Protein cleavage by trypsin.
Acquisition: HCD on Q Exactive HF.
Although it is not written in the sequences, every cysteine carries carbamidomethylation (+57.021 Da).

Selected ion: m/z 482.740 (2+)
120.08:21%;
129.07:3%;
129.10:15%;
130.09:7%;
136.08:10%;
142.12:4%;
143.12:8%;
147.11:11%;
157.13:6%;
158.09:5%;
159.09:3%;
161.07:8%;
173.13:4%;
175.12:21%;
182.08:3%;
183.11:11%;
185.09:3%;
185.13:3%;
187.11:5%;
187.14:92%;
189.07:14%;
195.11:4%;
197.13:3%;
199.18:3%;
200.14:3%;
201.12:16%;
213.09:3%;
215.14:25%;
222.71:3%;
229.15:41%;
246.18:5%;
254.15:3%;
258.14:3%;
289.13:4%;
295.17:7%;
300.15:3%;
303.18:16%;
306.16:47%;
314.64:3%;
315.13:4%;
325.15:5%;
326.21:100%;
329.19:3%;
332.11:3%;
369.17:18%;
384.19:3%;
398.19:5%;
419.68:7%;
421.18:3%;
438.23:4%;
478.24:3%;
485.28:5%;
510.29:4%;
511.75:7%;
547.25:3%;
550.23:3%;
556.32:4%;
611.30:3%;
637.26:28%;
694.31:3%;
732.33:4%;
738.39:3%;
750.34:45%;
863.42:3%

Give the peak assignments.
y1 +R 175.12, y2 +M 306.16, y3 +D 421.18, y4 +E 550.23, y5 +S 637.26, y6 +L 750.34, y7 +L 863.42, b2 +TL 215.14, y1-NH3 158.09, y2-NH3 289.13, y6-H2O 732.33, b2-H2O 197.13, a2 187.14, internal SED 332.11

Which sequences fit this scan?
TLLSEDMR [confident]